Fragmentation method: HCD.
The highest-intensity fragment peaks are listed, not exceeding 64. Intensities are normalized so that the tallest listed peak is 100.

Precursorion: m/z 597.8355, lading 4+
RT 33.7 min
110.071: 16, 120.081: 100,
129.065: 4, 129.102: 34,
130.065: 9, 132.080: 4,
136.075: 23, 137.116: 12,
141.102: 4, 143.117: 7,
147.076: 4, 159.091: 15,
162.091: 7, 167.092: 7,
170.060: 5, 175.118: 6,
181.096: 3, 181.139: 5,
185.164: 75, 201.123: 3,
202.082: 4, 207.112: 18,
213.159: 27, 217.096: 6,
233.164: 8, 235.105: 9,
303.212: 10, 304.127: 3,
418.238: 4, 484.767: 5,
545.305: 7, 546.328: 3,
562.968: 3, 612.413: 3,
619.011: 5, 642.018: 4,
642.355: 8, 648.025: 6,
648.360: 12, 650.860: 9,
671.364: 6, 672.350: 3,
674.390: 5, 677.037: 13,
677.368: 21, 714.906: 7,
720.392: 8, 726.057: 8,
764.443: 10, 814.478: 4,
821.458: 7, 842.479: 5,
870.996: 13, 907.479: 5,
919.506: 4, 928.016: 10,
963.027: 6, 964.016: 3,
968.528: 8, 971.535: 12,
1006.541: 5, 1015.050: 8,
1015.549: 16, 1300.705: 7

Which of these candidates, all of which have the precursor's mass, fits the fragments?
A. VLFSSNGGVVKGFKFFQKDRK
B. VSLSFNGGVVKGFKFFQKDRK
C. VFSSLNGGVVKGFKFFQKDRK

Choice A, VLFSSNGGVVKGFKFFQKDRK. The b and y ion matches total 21 for A, 15 for B and 15 for C.

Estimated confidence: firm, 99%
Annotated peaks: 303.21 (y2); 418.24 (y3); 546.33 (y4); 674.39 (y5); 821.46 (y6); 968.53 (y7); 484.77 (y7++); 1300.71 (y10); 650.86 (y10++); 714.91 (y11++); 764.44 (y12++); 842.48 (y14++); 871.00 (y15++); 928.02 (y16++); 619.01 (y16+++); 971.54 (y17++); 648.03 (y17+++); 1015.05 (y18++); 677.04 (y18+++); 726.06 (y19+++); 213.16 (b2); 129.10 (y1-H2O); 919.51 (y16-NH3++); 963.03 (y17-NH3++); 1006.54 (y18-NH3++); 185.16 (a2); 202.08 (SN internal); 207.11 (FS-CO internal); 217.10 (FS-H2O internal); 235.11 (FS internal); 120.08 (imm. F); 648.36 (y17+++ isotope); 677.37 (y18+++ isotope); 1015.55 (y18++ isotope)